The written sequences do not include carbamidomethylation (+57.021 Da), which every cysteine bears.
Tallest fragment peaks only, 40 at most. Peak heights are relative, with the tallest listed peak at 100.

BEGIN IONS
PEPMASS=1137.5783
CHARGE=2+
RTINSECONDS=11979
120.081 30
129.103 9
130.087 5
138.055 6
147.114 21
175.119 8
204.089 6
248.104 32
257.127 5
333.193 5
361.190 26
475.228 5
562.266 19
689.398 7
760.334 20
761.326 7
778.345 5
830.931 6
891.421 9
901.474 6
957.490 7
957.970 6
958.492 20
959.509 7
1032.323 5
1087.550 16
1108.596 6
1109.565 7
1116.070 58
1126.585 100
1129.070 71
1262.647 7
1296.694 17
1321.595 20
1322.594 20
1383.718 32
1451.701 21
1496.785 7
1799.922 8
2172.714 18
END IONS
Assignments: 147.114 y1 +K, 689.398 y6, 901.474 y8 +PD, 958.492 y9 +G, 1126.585 y11 +PA, 1296.694 y13 +GL, 1383.718 y14 +S, 1496.785 y15 +L, 1799.922 y18 +SSE, 957.490 y19^2 +N, 1087.550 y21^2 +FL, 248.104 b2 +[+43.0058]-GF, 361.190 b3 +L, 475.228 b4 +N, 562.266 b5 +S, 778.345 b7 +SE, 891.421 b8 +L, 129.103 y1-18, 130.087 y1-17, 1108.596 y11-18, 1109.565 y11-17, 760.334 b7-18, 333.193 a3, 1129.070 parent-17^2, 120.081 immonium F
Top candidate: [+43.0058]-GFLNSSELSGLPAGPDREGSLK
Estimated probability: 99%
Modifications: carbamylation on the N-terminus | Molecular formula: C97H156N28O35 | Precursor mass error: +5.8 ppm | From protein: Elongation factor Ts, mitochondrial (TSFM, P43897) | Protein positions: 162-183 | Order not shown by the fragments: S6-E7, G10-L11, P12-A13, P15-D16, R17-L21

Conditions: The sample was prepared from Homo sapiens. Experimental condition: material: cell line; strain: IGROV1. Proteolysis was carried out with trypsin. Fragmentation was carried out by HCD.